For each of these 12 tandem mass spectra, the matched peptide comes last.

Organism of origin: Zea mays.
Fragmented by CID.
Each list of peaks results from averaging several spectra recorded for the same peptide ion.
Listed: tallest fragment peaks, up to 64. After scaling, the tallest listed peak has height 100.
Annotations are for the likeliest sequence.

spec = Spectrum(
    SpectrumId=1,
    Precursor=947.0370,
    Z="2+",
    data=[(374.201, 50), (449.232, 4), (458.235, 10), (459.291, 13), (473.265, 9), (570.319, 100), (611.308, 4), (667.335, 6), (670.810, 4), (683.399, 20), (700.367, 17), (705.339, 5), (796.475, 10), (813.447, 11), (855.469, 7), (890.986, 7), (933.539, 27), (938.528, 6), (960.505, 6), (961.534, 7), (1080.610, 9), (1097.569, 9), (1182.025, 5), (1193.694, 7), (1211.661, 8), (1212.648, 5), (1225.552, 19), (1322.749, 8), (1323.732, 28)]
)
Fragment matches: y5 at 473.265, y6 at 570.319, y7 at 683.399, y8 at 796.475, y9 at 933.539, y10 at 1080.610, y11 at 1193.694, y12 at 1322.749, b5 at 458.235, b7 at 700.367, b8 at 813.447, b9 at 960.505, b10 at 1097.569, b12 at 1323.732, p-NH3^2 at 938.528
ID: IAAAMIELFHLLPPAASK - confident

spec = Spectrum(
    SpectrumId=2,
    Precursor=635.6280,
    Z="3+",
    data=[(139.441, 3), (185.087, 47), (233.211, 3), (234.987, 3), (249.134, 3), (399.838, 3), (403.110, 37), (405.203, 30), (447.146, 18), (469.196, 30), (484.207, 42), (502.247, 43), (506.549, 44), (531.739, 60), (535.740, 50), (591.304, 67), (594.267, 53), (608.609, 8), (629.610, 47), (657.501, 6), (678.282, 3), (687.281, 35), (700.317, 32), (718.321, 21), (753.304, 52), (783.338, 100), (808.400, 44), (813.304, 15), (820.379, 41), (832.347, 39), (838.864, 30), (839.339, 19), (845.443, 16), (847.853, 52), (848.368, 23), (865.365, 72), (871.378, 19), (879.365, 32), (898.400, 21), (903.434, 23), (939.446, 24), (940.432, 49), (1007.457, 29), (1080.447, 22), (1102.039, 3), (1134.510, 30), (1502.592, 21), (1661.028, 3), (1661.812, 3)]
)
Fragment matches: y5 at 502.247, y7 at 718.321, y8 at 865.365, y11 at 1080.447, b3 at 405.203, b5 at 591.304, b9 at 939.446, b11^2 at 594.267, y7-H2O at 700.317, y11-H2O^2 at 531.739, b7-NH3 at 808.400, b17-NH3^2 at 871.378, p-H2O^3 at 629.610
ID: KFESVYAGGTM(ox)DTPNSGK - fairly confident

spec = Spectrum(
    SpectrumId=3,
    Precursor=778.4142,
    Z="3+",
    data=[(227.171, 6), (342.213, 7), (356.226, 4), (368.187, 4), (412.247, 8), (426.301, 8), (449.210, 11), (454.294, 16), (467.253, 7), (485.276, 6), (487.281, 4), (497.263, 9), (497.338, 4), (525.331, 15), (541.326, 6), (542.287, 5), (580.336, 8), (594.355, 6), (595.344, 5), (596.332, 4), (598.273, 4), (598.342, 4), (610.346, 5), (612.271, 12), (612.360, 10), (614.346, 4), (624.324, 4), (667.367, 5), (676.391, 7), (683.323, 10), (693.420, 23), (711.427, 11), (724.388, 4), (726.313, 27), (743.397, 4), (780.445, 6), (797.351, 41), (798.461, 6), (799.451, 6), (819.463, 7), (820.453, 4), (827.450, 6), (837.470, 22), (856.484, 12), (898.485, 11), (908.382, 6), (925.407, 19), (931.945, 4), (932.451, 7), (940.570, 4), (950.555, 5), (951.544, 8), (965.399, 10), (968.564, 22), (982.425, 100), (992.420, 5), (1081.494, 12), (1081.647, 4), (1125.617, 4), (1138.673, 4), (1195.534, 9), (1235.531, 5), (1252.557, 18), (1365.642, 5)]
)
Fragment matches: y4 at 449.210, y5 at 612.271, y6 at 726.313, y7 at 797.351, y8 at 925.407, y9 at 982.425, y10 at 1081.494, y11 at 1195.534, y11^2 at 598.273, y12 at 1252.557, y13 at 1365.642, y13^2 at 683.323, b2 at 227.171, b4 at 454.294, b5 at 525.331, b6 at 612.360, b7 at 711.427, b8 at 798.461, b10 at 968.564, b11 at 1081.647, b12 at 1138.673, y8-NH3 at 908.382, y9-NH3 at 965.399, y12-NH3 at 1235.531, y19-NH3^2 at 931.945, b6-H2O at 594.355, b7-H2O at 693.420, b8-H2O at 780.445, b9-H2O at 837.470, b10-H2O at 950.555, b10-NH3 at 951.544, a4 at 426.301, a5 at 497.338, a10 at 940.570, INIA internal at 412.247, b8 isotope at 799.451, y19-NH3^2 isotope at 932.451
ID: IINIASVSGIIGNVGQANYC(cam)AAK - confident

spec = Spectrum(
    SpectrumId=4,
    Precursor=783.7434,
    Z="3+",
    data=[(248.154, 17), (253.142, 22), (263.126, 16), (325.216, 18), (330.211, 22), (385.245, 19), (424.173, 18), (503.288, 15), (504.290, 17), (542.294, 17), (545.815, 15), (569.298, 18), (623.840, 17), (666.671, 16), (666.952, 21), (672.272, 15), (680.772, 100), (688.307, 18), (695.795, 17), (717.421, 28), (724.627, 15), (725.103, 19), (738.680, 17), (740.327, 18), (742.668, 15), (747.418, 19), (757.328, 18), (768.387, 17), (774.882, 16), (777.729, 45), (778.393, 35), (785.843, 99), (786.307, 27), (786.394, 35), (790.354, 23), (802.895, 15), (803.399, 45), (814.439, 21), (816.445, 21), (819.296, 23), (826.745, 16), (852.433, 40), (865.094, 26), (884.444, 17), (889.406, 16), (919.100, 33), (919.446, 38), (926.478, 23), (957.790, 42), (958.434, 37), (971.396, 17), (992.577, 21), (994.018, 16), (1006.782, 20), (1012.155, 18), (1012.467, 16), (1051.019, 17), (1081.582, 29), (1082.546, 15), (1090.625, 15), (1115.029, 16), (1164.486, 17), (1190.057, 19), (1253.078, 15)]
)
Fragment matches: y4 at 503.288, y7 at 816.445, y9 at 1081.582, b7 at 884.444, b14^2 at 802.895, y15-H2O^2 at 852.433, p-H2O^3 at 777.729
ID: KLEEQQQAAELQHAIELQSR - fairly confident

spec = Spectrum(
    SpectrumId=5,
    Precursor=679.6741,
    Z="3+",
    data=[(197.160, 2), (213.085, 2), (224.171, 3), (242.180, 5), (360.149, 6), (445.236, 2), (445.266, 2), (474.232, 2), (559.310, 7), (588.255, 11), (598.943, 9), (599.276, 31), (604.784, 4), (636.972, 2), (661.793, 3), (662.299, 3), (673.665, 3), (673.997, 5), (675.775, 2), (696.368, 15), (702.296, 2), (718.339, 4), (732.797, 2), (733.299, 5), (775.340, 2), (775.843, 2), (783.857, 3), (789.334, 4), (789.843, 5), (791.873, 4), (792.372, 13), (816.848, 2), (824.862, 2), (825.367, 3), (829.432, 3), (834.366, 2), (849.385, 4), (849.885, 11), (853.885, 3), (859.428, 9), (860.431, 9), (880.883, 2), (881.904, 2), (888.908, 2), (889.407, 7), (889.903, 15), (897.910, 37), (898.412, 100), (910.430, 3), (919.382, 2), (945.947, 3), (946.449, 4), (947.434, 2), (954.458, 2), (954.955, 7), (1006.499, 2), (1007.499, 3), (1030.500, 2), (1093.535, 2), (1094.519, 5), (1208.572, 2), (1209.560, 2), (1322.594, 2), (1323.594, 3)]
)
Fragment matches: y4 at 445.266, y5 at 559.310, y6 at 696.368, y7 at 859.428, y8 at 1006.499, y9 at 1093.535, y10 at 1208.572, y10^2 at 604.784, y11 at 1323.594, y11^2 at 662.299, y13^2 at 792.372, y14^2 at 849.885, y15^2 at 898.412, y15^3 at 599.276, y16^2 at 954.955, y16^3 at 636.972, b2 at 242.180, b7 at 829.432, b14^2 at 853.885, b15^2 at 910.430, b16^2 at 945.947, y13-NH3^2 at 783.857, y15-H2O^2 at 889.407, y15-NH3^2 at 889.903, y16-NH3^2 at 946.449, b2-H2O at 224.171, p-H2O^3 at 673.665, p-NH3^3 at 673.997, PD internal at 213.085, PDF internal at 360.149, PDFLD internal at 588.255, y7 isotope at 860.431, y10 isotope at 1209.560
ID: KIPDFLDN(deam)SFYHNNLAK - confident

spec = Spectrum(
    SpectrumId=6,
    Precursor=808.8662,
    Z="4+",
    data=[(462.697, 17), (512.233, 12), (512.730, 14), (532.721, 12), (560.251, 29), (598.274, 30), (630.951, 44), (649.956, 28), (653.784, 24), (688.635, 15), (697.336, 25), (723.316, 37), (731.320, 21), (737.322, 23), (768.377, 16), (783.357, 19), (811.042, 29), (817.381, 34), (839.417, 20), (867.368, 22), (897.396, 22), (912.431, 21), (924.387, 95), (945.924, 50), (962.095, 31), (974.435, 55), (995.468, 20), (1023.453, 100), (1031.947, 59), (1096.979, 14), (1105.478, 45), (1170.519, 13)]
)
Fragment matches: y6 at 598.274, y7 at 697.336, y8 at 768.377, y9 at 839.417, y17^2 at 817.381, y18^2 at 897.396, y19^2 at 945.924, y19^3 at 630.951, y20^2 at 974.435, y20^3 at 649.956, y21^2 at 1031.947, y22^2 at 1105.478, y22^3 at 737.322, b4 at 560.251, b5 at 723.316, b7 at 867.368, b8 at 924.387, b8^2 at 462.697, b9 at 1023.453, b9^2 at 512.233, b10 at 1170.519, a9 at 995.468, b9^2 isotope at 512.730
ID: HFQFYSGGVFDGPC(cam)GSELDHGVAAVGYGSSK - fairly confident

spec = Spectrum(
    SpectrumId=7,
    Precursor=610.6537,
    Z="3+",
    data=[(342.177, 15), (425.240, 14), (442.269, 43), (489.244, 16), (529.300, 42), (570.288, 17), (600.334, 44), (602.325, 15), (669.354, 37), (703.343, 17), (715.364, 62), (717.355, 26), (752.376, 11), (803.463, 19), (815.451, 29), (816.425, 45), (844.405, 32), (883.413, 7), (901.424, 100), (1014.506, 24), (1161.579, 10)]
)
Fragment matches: y4 at 442.269, y5 at 529.300, y6 at 600.334, y7 at 715.364, y8 at 844.405, y9 at 901.424, y10 at 1014.506, y11 at 1161.579, y13^2 at 703.343, b4 at 425.240, b6 at 669.354, b7 at 816.425, y9-H2O at 883.413, PLM internal at 342.177, PLMF internal at 489.244, PLMFI internal at 602.325
ID: IDVPLMFIGEDASPGLR - confident

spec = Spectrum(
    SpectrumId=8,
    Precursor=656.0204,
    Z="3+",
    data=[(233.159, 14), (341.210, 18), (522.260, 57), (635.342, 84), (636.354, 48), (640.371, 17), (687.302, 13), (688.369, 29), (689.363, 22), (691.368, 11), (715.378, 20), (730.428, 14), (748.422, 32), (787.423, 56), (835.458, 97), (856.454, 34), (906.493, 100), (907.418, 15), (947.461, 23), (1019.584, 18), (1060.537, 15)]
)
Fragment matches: y4 at 522.260, y5 at 635.342, y6 at 748.422, y7 at 835.458, y8 at 906.493, y9 at 1019.584, b8 at 787.423, b9 at 947.461, b10 at 1060.537, a2 at 233.159, AGLV internal at 341.210, y5 isotope at 636.354
ID: LFADAGLVC(cam)IASLISPYR - fairly confident

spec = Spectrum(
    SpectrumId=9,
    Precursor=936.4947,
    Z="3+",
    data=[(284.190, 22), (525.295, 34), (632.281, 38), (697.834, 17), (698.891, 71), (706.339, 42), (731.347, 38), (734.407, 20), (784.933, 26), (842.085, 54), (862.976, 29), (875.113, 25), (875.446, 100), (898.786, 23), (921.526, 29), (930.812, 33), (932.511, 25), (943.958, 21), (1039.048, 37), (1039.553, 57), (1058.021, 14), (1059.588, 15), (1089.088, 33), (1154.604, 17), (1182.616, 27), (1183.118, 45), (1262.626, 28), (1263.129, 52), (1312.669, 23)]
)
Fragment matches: y8 at 921.526, y13^2 at 698.891, y14^2 at 734.407, y15^2 at 784.933, y17^2 at 862.976, y20^2 at 1039.048, y23^2 at 1182.616, y24^2 at 1262.626, y24^3 at 842.085, y25^3 at 875.113, y26^3 at 898.786, b3 at 284.190, b6 at 632.281, b7 at 731.347, b14^2 at 706.339, b19^2 at 943.958, p-NH3^3 at 930.812, y20^2 isotope at 1039.553, y23^2 isotope at 1183.118, y24^2 isotope at 1263.129
ID: IAVC(cam)GMVSQHGVTAPAGIHNLFSLISK - fairly confident

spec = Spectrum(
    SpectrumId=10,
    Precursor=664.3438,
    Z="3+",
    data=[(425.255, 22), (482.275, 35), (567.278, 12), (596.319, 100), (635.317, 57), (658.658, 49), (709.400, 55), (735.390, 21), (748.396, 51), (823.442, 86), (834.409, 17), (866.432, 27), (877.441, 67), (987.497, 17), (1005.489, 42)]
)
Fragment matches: y3 at 425.255, y4 at 482.275, y5 at 596.319, y6 at 709.400, y7 at 823.442, y12^2 at 735.390, y14^2 at 866.432, b5 at 635.317, b6 at 748.396, b7 at 877.441, b8 at 1005.489, b8-H2O at 987.497, p-NH3^3 at 658.658
ID: KMFDLIEQYNLNGHIR - confident

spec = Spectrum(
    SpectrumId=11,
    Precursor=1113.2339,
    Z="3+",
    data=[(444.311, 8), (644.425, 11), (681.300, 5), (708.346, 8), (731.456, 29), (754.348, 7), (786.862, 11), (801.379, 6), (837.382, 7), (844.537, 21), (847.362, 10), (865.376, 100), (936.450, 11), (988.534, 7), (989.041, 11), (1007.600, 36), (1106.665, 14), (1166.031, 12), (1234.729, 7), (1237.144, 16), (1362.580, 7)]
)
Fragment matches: y4 at 444.311, y6 at 644.425, y7 at 731.456, y8 at 844.537, y9 at 1007.600, y10 at 1106.665, y11 at 1234.729, y18^2 at 988.534, y23^2 at 1237.144, b9 at 865.376, b14 at 1362.580, b9-CH4SO at 801.379, b9-H2O at 847.362, a9 at 837.382, y18^2 isotope at 989.041
ID: IFGASGM(ox)GQPPTDSPLLDSSEQVYISSLALLK - fairly confident

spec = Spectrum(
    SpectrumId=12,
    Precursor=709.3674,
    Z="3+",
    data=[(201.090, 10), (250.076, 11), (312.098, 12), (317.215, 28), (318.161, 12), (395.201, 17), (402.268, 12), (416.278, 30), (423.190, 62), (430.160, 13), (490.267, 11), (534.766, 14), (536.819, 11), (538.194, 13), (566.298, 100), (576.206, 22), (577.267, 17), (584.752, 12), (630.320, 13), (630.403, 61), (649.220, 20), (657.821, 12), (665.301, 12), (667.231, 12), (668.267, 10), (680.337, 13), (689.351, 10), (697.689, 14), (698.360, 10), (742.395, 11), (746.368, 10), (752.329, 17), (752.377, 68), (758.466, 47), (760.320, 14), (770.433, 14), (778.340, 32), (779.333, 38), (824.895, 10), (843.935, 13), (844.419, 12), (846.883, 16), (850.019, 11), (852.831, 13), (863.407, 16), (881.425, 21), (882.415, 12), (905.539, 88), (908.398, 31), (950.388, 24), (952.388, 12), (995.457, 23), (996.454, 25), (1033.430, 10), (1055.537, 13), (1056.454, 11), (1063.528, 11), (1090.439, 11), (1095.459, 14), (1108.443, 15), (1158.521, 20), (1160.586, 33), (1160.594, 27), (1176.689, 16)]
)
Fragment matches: y3 at 317.215, y4 at 416.278, y6 at 630.403, y7 at 758.466, y8 at 905.539, y11 at 1176.689, b4 at 423.190, b6 at 577.267, b8 at 778.340, b10 at 950.388, b12 at 1108.443, y17-NH3^2 at 843.935, b8-H2O at 760.320, b11-H2O at 1033.430, b12-H2O at 1090.439, b17-H2O^2 at 846.883, a4 at 395.201, p^2 at 1063.528, LFQT internal at 490.267
ID: HADVPGSNN(deam)GTGLFQTIVGLK - fairly confident / HADVPGSN(deam)NGTGLFQTIVGLK - doubtful
The fragments leave the site open.